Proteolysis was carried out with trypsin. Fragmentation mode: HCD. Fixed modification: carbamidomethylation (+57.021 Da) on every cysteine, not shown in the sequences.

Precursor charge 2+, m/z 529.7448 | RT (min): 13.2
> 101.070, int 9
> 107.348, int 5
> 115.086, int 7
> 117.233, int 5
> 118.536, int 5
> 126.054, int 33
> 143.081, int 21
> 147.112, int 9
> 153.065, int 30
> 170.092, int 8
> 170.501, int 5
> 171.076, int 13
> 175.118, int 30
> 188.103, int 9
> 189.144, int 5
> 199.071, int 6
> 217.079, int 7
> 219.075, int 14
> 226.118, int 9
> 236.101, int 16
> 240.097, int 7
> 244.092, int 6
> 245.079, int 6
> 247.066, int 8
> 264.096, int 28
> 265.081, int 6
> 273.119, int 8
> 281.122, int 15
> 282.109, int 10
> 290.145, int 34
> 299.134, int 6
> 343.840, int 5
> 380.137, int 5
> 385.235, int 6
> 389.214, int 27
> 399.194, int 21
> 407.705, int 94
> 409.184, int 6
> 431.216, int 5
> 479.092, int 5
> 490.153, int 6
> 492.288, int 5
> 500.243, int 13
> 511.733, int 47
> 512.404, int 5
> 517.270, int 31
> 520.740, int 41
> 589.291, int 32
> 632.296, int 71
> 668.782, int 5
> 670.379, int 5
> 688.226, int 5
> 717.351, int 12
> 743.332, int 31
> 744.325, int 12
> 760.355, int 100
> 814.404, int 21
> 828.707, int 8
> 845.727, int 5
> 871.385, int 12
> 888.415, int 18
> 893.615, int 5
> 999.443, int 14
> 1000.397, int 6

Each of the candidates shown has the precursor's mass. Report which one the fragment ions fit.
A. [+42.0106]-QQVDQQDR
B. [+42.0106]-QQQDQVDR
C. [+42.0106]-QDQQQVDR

Answer: B
b and y ions matched: 6 for A, 9 for B and 6 for C.

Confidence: near certain, 99%
Assigned peaks: 101.070 [Imm-Q]; 143.081 [a1]; 171.076 [b1]; 175.118 [y1]; 244.092 [internal QD]; 273.119 [y2-NH3]; 281.122 [b2-H2O]; 282.109 [b2-NH3]; 290.145 [y2]; 299.134 [b2]; 389.214 [y3]; 399.194 [a3]; 409.184 [b3-H2O]; 500.243 [y4-NH3]; 517.270 [y4]; 520.740 [prec-H2O 2+]; 632.296 [y5]; 743.332 [y6-NH3]; 760.355 [y6]; 871.385 [y7-NH3]; 888.415 [y7]